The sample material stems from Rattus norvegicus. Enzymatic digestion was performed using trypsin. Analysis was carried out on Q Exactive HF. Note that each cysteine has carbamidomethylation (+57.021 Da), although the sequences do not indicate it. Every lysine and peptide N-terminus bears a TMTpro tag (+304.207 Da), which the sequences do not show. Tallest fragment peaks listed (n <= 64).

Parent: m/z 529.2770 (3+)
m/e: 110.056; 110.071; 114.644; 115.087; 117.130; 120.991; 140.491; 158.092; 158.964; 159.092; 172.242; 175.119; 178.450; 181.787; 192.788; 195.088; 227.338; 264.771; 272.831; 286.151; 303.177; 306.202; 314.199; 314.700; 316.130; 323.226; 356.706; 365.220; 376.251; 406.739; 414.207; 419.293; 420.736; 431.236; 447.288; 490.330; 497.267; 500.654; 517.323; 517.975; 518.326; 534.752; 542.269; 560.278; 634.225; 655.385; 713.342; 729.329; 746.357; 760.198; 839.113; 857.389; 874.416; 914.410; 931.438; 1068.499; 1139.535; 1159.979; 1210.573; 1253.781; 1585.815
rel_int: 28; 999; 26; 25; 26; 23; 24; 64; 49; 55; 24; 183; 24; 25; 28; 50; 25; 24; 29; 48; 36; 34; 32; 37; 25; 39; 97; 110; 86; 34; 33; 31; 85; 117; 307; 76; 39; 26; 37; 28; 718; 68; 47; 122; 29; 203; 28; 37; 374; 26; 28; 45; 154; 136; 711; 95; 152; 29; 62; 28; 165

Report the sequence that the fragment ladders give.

A precursor at m/z 529.2770 with charge 3+ means a neutral mass of 1584.809 Da.

y ladder, starting at 19.018 for water plus a proton, read from the C-terminus:
y1 175.119: +156.101 = R
y2 303.177: +128.058 = Q
y3 431.236: +128.059 = Q
y4 560.278: +129.042 = E
y5 746.357: +186.079 = W
y6 874.416: +128.059 = Q
y7 931.438: +57.022 = G
y8 1068.499: +137.061 = H
y9 1139.535: +71.036 = A
y10 1210.573: +71.038 = A
From the end of the y ladder to the whole peptide (MH+): 375.24 = A with the terminal +304.21

From a start of one proton (1.007), the b ions read from the N-terminal end:
b1 376.251: +375.244 = A with the terminal +304.21
b2 447.288: +71.037 = A
b3 518.326: +71.038 = A
b4 655.385: +137.059 = H

Peptide: AAAHGQWEQQR | calculated mass: 1584.808 Da.

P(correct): 0.99
Peak annotations:
* 110.071 = imm H
* 158.092 = y(1)-NH3
* 159.092 = imm W
* 175.119 = y(1)
* 195.088 = internal HG
* 286.151 = y(2)-NH3
* 303.177 = y(2)
* 316.130 = internal WE
* 356.706 = b(5) 2+
* 376.251 = b(1)
* 414.207 = y(3)-NH3
* 419.293 = a(2)
* 420.736 = b(6) 2+
* 431.236 = y(3)
* 447.288 = b(2)
* 490.330 = a(3)
* 518.326 = b(3)
* 534.752 = y(8) 2+
* 542.269 = y(4)-H2O
* 560.278 = y(4)
* 655.385 = b(4)
* 729.329 = y(5)-NH3
* 746.357 = y(5)
* 857.389 = y(6)-NH3
* 874.416 = y(6)
* 914.410 = y(7)-NH3
* 931.438 = y(7)
* 1068.499 = y(8)
* 1139.535 = y(9)
* 1210.573 = y(10)
* 1585.815 = precursor